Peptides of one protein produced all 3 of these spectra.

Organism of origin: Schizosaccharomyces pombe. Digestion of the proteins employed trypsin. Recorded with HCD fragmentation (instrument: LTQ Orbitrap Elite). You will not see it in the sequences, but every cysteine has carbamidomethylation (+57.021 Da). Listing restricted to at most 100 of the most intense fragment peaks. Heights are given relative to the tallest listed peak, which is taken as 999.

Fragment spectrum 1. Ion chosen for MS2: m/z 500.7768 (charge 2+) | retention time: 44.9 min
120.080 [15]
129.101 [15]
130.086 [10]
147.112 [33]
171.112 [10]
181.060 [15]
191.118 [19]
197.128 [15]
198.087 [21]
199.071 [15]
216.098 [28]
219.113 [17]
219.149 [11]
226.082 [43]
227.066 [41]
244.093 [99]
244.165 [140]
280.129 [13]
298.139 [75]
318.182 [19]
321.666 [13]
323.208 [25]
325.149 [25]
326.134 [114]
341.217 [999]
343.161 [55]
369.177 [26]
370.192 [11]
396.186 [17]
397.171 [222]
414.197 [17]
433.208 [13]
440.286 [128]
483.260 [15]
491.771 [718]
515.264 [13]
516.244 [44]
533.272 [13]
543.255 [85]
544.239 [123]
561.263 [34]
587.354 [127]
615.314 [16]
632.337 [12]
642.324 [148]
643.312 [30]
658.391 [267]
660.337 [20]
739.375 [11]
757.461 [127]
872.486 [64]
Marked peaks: Imm-F (120.080); y1-H2O (129.101); y1-NH3 (130.086); y1 (147.112); int VA (171.112); int AF-CO (191.118); int VP (197.128); a2 (216.098); int AF (219.113); b2-H2O (226.082); b2-NH3 (227.066); b2 (244.093); y2 (244.165); int VAF (318.182); y3-H2O (323.208); b3-H2O (325.149); b3-NH3 (326.134); y3 (341.217); b3 (343.161); b4-H2O (396.186); b4-NH3 (397.171); b4 (414.197); int DVAF (433.208); y4 (440.286); precursor-H2O++ (491.771); a5 (533.272); b5-H2O (543.255); b5-NH3 (544.239); b5 (561.263); y5 (587.354); a6 (632.337); b6-H2O (642.324); b6-NH3 (643.312); y6 (658.391); b6 (660.337); b7-H2O (739.375); y7 (757.461); y8 (872.486)
Sequence: QDVAFVPPK, very strong

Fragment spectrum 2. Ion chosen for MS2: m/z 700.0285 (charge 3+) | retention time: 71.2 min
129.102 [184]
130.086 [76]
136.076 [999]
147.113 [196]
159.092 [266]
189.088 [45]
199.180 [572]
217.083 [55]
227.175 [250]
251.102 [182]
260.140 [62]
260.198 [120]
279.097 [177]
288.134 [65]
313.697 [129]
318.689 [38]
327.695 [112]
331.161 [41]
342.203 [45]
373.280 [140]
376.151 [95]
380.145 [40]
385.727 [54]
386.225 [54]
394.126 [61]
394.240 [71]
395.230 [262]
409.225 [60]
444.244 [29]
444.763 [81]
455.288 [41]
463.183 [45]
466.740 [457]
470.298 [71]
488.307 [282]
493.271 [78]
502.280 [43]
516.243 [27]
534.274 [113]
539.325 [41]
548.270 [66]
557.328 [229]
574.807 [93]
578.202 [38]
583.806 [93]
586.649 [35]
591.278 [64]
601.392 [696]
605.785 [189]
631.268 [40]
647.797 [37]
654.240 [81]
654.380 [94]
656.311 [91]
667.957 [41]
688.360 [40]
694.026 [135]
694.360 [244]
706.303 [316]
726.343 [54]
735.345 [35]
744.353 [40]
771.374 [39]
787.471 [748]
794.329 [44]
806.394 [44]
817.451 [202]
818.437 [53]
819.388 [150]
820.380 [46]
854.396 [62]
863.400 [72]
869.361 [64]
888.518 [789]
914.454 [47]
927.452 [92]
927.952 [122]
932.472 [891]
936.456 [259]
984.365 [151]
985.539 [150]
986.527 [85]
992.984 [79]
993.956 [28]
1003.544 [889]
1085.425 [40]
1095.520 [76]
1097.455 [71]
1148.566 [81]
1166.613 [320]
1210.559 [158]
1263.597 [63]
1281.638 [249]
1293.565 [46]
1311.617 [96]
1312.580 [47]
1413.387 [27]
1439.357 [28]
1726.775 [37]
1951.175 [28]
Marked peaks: y1-H2O (129.102); y1-NH3 (130.086); Imm-Y (136.076); y1 (147.113); Imm-W (159.092); int DT-CO (189.088); a2 (199.180); int DT (217.083); b2 (227.175); int YD-CO (251.102); int TW-CO (260.140); y2 (260.198); int YD (279.097); int TW (288.134); b6-H2O++ (318.689); b6++ (327.695); int KDS (331.161); int LDL (342.203); y3 (373.280); int PYD (376.151); int YDT (380.145); y6-NH3++ (385.727); y6-NH3++ isotope (386.225); int DYD (394.126); y6++ (394.240); b7++ (409.225); int LKDS (444.244); y7++ (444.763); int LDLL (455.288); int DSPY (463.183); b8++ (466.740); b4 (470.298); y4 (488.307); y8-H2O++ (493.271); y8++ (502.280); int DTWL (516.243); b5-H2O (539.325); b9++ (548.270); b5 (557.328); y9-H2O++ (574.807); y9++ (583.806); y5 (601.392); b10++ (605.785); b11-NH3++ (647.797); int PYDYD (654.240); b6 (654.380); b11++ (656.311); precursor-H2O+++ (694.026); precursor-NH3+++ (694.360); y12++ (771.374); y6 (787.471); b7 (817.451); b14-H2O++ (854.396); b14++ (863.400); y7 (888.518); b8-H2O (914.454); y15-H2O++ (927.452); y15-NH3++ (927.952); b8 (932.472); y15++ (936.456); y8-H2O (985.539); y8-NH3 (986.527); y8 (1003.544); y9 (1166.613); b10 (1210.559); y10 (1281.638); b11 (1311.617); y14-NH3 (1726.775)
Sequence: LLKDSPYDYDTWLDLLK, very strong

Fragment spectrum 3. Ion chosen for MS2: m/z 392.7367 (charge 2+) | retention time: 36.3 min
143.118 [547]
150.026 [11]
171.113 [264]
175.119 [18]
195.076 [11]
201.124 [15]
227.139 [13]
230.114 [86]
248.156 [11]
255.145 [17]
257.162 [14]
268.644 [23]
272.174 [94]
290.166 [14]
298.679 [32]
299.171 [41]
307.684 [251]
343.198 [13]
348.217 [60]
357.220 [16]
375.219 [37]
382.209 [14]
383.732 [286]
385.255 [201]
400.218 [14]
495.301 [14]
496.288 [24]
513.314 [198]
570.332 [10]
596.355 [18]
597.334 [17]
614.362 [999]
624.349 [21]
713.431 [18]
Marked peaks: a2 (143.118); b2 (171.113); y1 (175.119); int VT (201.124); int TQ (230.114); y2-NH3 (255.145); y4++ (257.162); y2 (272.174); y5-H2O++ (298.679); y5-NH3++ (299.171); y5++ (307.684); int TQL (343.198); y6-H2O++ (348.217); y6++ (357.220); b4-H2O (382.209); precursor-H2O++ (383.732); y3 (385.255); b4 (400.218); y4-H2O (495.301); y4-NH3 (496.288); y4 (513.314); y5-H2O (596.355); y5-NH3 (597.334); y5 (614.362); y6 (713.431)
Sequence: AVTQLPR, very strong

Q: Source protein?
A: Pre-mRNA-splicing factor cwf4 (cwf4, P87312).

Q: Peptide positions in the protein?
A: QDVAFVPPK (31-39), AVTQLPR (130-136), LLKDSPYDYDTWLDLLK (311-327).

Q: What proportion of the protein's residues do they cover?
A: Of 674 residues, they cover 33 (5%).